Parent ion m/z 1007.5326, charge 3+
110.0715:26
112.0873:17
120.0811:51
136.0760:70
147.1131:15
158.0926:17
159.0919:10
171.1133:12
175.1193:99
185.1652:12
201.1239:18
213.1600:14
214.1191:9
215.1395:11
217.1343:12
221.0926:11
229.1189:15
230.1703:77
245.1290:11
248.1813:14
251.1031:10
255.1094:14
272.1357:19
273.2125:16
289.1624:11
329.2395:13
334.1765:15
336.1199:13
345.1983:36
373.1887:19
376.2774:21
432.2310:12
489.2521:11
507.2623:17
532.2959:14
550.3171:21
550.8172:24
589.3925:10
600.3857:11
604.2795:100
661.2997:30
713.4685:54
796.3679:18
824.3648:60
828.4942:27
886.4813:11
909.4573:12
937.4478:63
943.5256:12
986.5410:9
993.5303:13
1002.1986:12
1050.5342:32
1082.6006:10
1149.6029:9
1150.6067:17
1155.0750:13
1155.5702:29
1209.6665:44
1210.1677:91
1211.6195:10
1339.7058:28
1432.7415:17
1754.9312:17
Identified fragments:
| m/z | ion |
|---|---|
| 112.0873 | imm R-NH3 |
| 120.0811 | imm F |
| 136.0760 | imm Y |
| 158.0926 | y1-NH3+ |
| 175.1193 | y1+ |
| 185.1652 | internal IV-CO |
| 201.1239 | internal VT |
| 213.1600 | internal IV |
| 214.1191 | internal VN |
| 217.1343 | internal PF-CO |
| 221.0926 | internal GY |
| 229.1189 | internal DI |
| 230.1703 | cleaved tag |
| 245.1290 | internal PF |
| 272.1357 | y2-NH3+ |
| 289.1624 | y2+ |
| 334.1765 | internal GYL |
| 336.1199 | internal N(deam)GY |
| 345.1983 | b1+ |
| 373.1887 | internal PFQ |
| 432.2310 | b2+ |
| 489.2521 | b3+ |
| 550.3171 | y9++ |
| 550.8172 | y9++ M+1 |
| 600.3857 | y5+ |
| 604.2795 | b4+ |
| 661.2997 | b5+ |
| 713.4685 | y6+ |
| 796.3679 | a6+ |
| 824.3648 | b6+ |
| 828.4942 | y7+ |
| 909.4573 | a7+ |
| 937.4478 | b7+ |
| 943.5256 | y8+ |
| 1050.5342 | b8+ |
| 1082.6006 | y9-NH3+ |
| 1149.6029 | b9+ |
Suggested sequence: (tmt)-DSGN(deam)GYLIVTPFQLADRDDIVLVNR (0.99)
Precursor mass error: -1.9 ppm
Explained intensity: 67%
Backbone bonds with an ion: 16 of 24
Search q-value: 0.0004

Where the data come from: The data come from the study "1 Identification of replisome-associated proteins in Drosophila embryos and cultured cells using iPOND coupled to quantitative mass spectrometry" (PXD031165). The sample was sourced from Drosophila melanogaster. Sample details: extract: iPOND streptavidin pull-down of EdU-labelled nascent chromatin; multiplexed conditions: EdU pulse and thymidine chase replicates. Digestion was done with trypsin. The spectra were recorded with HCD fragmentation.